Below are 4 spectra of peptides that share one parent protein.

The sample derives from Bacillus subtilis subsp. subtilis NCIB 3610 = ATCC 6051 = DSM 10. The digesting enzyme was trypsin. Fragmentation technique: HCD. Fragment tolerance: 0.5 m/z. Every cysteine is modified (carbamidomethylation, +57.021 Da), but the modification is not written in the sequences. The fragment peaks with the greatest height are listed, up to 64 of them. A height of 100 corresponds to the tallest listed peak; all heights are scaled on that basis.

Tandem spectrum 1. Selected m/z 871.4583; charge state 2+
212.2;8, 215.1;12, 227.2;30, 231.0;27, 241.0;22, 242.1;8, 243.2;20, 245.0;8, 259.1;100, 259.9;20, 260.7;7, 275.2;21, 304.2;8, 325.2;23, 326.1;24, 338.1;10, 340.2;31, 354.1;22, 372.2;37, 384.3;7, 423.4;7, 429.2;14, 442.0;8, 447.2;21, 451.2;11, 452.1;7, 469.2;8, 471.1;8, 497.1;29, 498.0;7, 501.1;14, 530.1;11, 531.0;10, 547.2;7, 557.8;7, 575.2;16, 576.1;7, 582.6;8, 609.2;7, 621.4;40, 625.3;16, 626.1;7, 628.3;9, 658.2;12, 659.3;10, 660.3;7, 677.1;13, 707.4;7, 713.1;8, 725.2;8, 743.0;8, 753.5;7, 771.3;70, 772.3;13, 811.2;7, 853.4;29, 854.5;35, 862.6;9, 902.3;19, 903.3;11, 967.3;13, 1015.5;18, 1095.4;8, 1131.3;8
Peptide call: EEIEPEIMPVKGDKK [99%]
Annotation:
275.2: y2
447.2: y4
575.2: y5
771.3: y7
902.3: y8
1015.5: y9
621.4: y11++
259.1: b2
372.2: b3
501.1: b4
429.2: y4-H2O
753.5: y7-H2O
241.0: b2-H2O
354.1: b3-H2O
231.0: a2
862.6: precursor-H2O++
576.1: y5 isotope
772.3: y7 isotope
903.3: y8 isotope

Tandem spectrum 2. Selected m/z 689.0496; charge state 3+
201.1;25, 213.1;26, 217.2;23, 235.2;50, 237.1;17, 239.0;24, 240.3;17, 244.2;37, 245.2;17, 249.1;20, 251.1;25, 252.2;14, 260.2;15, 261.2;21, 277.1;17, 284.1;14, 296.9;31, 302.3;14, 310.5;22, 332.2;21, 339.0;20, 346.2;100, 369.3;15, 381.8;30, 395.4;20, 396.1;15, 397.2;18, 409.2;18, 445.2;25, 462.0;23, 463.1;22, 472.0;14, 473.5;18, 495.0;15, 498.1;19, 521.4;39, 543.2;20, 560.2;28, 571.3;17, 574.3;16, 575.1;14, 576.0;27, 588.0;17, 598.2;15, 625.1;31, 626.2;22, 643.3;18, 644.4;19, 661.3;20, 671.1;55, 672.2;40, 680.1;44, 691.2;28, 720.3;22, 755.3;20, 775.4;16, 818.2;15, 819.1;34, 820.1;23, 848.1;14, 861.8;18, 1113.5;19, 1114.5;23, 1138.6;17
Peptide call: GRGLHVAVVGATGAVGQQM(ox)LK [99%]
Annotation:
260.2: y2
332.2: y5++
720.3: y6
819.1: y7
261.2: b5++
691.2: b7
346.2: b7++
445.2: b9++
560.2: y11++ or b12++

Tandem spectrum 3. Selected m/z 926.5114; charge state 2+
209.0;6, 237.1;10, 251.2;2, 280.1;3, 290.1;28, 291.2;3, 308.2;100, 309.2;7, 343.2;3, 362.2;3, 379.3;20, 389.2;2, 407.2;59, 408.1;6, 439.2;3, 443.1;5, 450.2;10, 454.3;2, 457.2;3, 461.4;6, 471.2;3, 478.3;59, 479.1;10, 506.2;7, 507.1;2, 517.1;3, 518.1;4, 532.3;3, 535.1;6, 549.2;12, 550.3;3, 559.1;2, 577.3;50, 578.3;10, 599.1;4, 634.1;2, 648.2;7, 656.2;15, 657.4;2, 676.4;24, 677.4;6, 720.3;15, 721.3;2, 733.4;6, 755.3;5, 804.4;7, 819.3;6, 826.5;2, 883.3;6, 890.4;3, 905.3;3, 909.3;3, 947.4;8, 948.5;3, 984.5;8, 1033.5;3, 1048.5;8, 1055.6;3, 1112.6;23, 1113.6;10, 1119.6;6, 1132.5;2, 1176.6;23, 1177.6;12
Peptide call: GLHVAVVGATGAVGQQM(ox)LK [95%]
Annotation:
535.1: y4
720.3: y6
819.3: y7
890.4: y8
1048.5: y10
1119.6: y11
1176.6: y12
308.2: b3
478.3: b5
577.3: b6
676.4: b7
733.4: b8
804.4: b9
1033.5: b12
1132.5: b13
290.1: b3-H2O
280.1: a3
379.3: a4
450.2: a5
407.2: y3 or b4
479.1: b5 isotope
578.3: b6 isotope
677.4: b7 isotope
721.3: y6 isotope
1177.6: y12 isotope

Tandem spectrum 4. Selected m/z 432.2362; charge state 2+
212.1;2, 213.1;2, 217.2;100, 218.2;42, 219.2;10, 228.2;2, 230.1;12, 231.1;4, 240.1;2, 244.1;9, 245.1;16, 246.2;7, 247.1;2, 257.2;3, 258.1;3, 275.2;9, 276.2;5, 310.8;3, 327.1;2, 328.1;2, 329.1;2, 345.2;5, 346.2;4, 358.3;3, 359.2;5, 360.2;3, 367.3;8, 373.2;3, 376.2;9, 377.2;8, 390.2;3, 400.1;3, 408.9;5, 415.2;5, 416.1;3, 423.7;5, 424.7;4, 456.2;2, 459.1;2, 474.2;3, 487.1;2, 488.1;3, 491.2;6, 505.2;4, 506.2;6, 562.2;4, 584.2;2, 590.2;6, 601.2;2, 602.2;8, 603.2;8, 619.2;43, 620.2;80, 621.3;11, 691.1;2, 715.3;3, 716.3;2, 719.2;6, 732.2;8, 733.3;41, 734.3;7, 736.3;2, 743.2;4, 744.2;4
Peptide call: MINETKK [98%]
Annotation:
275.2: y2
376.2: y3
505.2: y4
619.2: y5
732.2: y6
245.1: b2
488.1: b4
257.2: y2-H2O
258.1: y2-NH3
244.1: y4-H2O++
217.2: a2

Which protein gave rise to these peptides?
Aspartate-semialdehyde dehydrogenase (asd, Q04797).

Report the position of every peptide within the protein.
GRGLHVAVVGATGAVGQQMLK (2-22), GLHVAVVGATGAVGQQMLK (4-22), EEIEPEIMPVKGDKK (181-195), MINETKK (222-228).

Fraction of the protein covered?
In residues: 43 of 346, or 12%.